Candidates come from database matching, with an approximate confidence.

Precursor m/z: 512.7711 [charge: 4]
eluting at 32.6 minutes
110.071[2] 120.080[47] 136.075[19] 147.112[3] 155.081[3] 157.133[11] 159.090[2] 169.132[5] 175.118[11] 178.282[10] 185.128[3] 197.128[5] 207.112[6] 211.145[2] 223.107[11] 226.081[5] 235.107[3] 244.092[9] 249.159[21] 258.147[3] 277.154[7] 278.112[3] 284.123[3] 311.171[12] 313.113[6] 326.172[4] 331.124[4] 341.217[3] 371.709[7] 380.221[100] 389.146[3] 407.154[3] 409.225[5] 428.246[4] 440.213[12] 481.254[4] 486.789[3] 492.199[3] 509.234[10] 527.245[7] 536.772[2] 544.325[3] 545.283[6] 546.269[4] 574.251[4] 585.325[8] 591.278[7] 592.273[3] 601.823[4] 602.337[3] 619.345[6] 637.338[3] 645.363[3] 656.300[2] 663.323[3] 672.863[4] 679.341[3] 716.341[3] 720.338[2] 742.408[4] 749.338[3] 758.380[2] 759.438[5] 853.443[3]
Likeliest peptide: ALENYLAALQSDPPRPHR (99%)
Molecular formula: C90H142N28O27
Calculated monoisotopic mass: 2047.0599 Da
Matched intensity: 58%
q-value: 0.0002
Source protein: Amyloid beta precursor like protein 2 (APLP2, Q06481)
Location: 471-488
Protein's organism: Homo sapiens
Measured neutral mass: 2047.055 Da
Termini: one end was not made by the enzyme
Residues the ladder does not order: A1-L2, E3-Y5, S11-D12, P13-R15, P16-H17
Peaks accounted for:
110.07: imm H
136.08: imm Y
157.13: a2
175.12: y1
185.13: b2
226.08: int(EN-H2O)
244.09: int(EN)
249.16: int(YL-CO)
277.15: int(YL)
278.11: int(NY)
313.11: int(QSD-H2O)
331.12: int(QSD)
371.71: y6-NH3(2+)
380.22: y6(2+)
389.15: int(ENY-H2O)
407.15: int(ENY)
409.23: y3
481.25: y8(2+)
536.77: y9-NH3(2+)
545.28: y9(2+)
574.25: b5-NH3
585.33: int(PPRPH)
591.28: b5
601.82: y10(2+)
637.34: y11(2+)
645.36: y5-NH3
672.86: y12(2+)
742.41: y6-NH3
758.38: b7-NH3
759.44: y6

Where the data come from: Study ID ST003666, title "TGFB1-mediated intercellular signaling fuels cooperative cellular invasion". Species of origin: Homo sapiens. Digestion: trypsin. Spectra were recorded on Thermo Orbitrap Fusion Lumos Tribrid using HCD fragmentation.